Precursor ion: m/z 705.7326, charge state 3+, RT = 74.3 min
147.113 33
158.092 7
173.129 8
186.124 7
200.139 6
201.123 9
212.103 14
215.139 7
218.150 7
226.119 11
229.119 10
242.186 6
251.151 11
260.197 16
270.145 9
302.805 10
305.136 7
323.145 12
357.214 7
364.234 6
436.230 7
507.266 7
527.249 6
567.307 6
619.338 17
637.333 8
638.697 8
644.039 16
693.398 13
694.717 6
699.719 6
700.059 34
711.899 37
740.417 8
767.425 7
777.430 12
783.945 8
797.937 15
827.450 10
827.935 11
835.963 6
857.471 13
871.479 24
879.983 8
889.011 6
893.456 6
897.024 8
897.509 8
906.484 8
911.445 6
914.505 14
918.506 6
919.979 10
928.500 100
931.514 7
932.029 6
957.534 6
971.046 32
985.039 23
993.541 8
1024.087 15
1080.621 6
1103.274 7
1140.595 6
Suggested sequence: NAHLVSLRRFLDTAFNLK, probable, 90%
Mods: none
Chemical formula: C96H155N29O25
Error: +0.5 ppm
Share of listed intensity explained: 53%
Backbone bonds with an ion: 8 of 17
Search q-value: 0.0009
Protein match: 2-oxoglutarate dehydrogenase-like, mitochondrial (Ogdhl, E9Q7L0)
Species: Mus musculus
Precursor neutral mass: 2114.176 Da
Stretches of unproven order: N1-A2, V5-D12, T13-A14
Explained peaks:
147.113: y1 +K
260.197: y2 +L
693.398: y6
897.024: y15++
644.039: y16+++ +H
323.145: b3 +NAH
436.230: b4 +L
711.899: b12++
797.937: b14++ +TA
871.479: b15++ +F
928.500: b16++ +N
985.039: b17++ +L
242.186: y2-H2O
357.214: y3-NH3
305.136: b3-H2O
919.979: b16-NH3++
158.092: a2
699.719: precursor-H2O+++
700.059: precursor-NH3+++
173.129: internal SL-CO
201.123: internal SL
229.119: internal LD
251.151: internal HL

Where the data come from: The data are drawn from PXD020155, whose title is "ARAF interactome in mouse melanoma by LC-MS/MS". The sample derives from Mus musculus. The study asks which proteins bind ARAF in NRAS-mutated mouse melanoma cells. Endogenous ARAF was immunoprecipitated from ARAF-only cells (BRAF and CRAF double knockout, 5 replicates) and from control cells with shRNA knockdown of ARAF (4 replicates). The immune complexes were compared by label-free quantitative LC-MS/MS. Sample details: strain: NRAS-mutated mouse melanoma cells; material: cultured melanoma cells; medium: HAM F-12 with 10% fetal bovine serum; extract: anti-ARAF immunoprecipitation, on-bead tryptic digest. The protein sample was treated with trypsin for digestion. Acquisition details: instrument Q Exactive HF-X, fragmentation HCD.